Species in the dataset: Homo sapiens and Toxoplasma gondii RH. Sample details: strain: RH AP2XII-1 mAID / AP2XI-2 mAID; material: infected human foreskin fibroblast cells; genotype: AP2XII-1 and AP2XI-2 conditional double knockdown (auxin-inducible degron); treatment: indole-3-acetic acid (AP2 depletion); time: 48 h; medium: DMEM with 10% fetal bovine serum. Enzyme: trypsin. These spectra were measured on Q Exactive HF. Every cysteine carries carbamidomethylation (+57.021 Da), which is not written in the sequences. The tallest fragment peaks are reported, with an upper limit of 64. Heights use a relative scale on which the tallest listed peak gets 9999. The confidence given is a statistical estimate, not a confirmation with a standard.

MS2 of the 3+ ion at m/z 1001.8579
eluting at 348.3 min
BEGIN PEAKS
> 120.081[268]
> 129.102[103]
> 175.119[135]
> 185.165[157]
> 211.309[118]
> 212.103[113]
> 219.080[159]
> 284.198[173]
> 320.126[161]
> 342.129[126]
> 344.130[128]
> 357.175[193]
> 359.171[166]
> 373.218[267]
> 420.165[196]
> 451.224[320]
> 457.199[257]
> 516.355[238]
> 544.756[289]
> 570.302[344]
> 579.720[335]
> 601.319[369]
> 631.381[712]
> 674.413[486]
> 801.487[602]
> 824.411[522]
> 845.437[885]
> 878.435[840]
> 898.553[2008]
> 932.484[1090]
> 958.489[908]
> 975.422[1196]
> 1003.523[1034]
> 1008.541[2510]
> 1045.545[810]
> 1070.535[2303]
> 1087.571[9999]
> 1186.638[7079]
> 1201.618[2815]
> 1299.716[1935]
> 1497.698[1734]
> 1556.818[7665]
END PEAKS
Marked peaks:
* 516.355 = y4
* 631.381 = y5
* 801.487 = y7
* 1087.571 = y10
* 1186.638 = y11
* 1299.716 = y12
* 1556.818 = y15
* 284.198 = b3
* 975.422 = b9
* 1201.618 = b11
* 129.102 = y1-H2O
* 1070.535 = y10-NH3
* 185.165 = a2
* 219.080 = internal-AM[+15.9949]
* 344.130 = internal-PDM
* 357.175 = internal-DQL
* 120.081 = imm(F)
Peptide matches:
1. LVAM[+15.9949]NSPDMILFVGEALVGNDAVDQLKK 55%
2. LVAMNSPDM[+15.9949]ILFVGEALVGNDAVDQLKK 35%
Positional isomers that this scan does not fully resolve.
Protein's organism: Toxoplasma gondii